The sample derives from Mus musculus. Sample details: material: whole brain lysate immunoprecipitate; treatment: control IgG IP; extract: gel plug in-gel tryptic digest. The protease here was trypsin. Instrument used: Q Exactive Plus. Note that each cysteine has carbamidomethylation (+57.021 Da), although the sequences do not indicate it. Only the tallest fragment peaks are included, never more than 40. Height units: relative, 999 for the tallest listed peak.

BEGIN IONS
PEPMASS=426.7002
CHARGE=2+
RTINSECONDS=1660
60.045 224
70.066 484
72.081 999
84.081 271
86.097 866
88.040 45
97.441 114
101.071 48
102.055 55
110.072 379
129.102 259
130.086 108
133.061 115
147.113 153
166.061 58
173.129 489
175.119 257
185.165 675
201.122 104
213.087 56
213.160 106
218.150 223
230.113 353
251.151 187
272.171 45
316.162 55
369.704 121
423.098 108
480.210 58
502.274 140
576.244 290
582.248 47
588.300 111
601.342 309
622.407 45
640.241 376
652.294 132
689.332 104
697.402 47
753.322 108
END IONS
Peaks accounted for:
y1 +K	147.11
y2 +A	218.15
y4 +M[Oxidation]D	480.21
y5 +C	640.24
y6 +L	753.32
b2 +VL	213.16
y1-H2O	129.10
y1-NH3	130.09
y2-NH3	201.12
y5-CH4SO	576.24
a2	185.17
internal-CM[Oxidation]D	423.10
V immonium	72.08
K-NH3 immonium	84.08
L/I immonium	86.10
D immonium	88.04
Rank 1: VLCM[Oxidation]DAK - near certain
Monoisotopic mass: 851.3881 Da; Share of listed intensity explained: 54%; Protein: Succinate--CoA ligase [ADP-forming] subunit beta, mitochondrial (Sucla2, Q9Z2I9); Order not fixed by the main ion series: M4-D5